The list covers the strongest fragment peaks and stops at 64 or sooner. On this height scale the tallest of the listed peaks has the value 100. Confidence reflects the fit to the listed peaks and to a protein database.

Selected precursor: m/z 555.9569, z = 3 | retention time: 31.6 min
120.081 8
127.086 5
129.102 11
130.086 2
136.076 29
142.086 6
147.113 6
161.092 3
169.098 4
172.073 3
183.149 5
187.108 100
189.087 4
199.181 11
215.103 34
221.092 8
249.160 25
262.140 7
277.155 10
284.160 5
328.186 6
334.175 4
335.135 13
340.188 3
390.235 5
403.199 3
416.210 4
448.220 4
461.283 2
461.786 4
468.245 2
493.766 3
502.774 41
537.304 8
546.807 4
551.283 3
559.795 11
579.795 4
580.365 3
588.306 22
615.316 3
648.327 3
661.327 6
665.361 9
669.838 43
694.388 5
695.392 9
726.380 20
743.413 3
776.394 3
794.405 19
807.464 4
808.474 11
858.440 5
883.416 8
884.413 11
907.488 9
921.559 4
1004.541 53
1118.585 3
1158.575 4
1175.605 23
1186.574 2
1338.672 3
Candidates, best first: {"DVIYGNPLEQFKDK": 0.99}
Modifications: none | Theoretical neutral mass: 1664.8410 Da | Mass error: +4.7 ppm | Bonds covered: 12 of 13 | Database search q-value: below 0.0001 | Taxon: Cellulophaga lytica | Measured neutral mass: 1664.849 Da
Labelled peaks:
imm. F	120.081
y1-H2O+	129.102
y1-NH3+	130.086
imm. Y	136.076
y1+	147.113
GN internal	172.073
a2+	187.108
b2+	215.103
YG internal	221.092
IY-CO internal	249.160
y2+	262.140
IY internal	277.155
b3+	328.186
IYG internal	334.175
YGN internal	335.135
PLE internal	340.188
y3+	390.235
IYGN internal	448.220
PLEQ internal	468.245
y8-H2O++	493.766
y8++	502.774
y4+	537.304
y9-NH3++	551.283
y9++	559.795
y10-NH3++	579.795
y10++	588.306
PLEQF internal	615.316
y11-NH3++	661.327
y5+	665.361
y11++	669.838
y12++	726.380
PLEQFK internal	743.413
y6-H2O+	776.394
y6+	794.405
y7+	907.488
y8+	1004.541
y9+	1118.585
y10-NH3+	1158.575
y10+	1175.605
y11+	1338.672

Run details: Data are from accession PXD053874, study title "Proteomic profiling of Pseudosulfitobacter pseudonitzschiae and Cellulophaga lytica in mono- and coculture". The study covers Cellulophaga lytica and Pseudosulfitobacter pseudonitzschiae. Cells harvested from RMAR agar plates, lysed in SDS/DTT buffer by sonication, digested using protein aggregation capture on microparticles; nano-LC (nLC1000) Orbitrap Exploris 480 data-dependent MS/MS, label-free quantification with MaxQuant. Experimental condition: material: cells from agar colonies; medium: RMAR agar (1.2% agar). Digest: trypsin. Peptides were fragmented with HCD and the spectra were recorded on Orbitrap Exploris 480.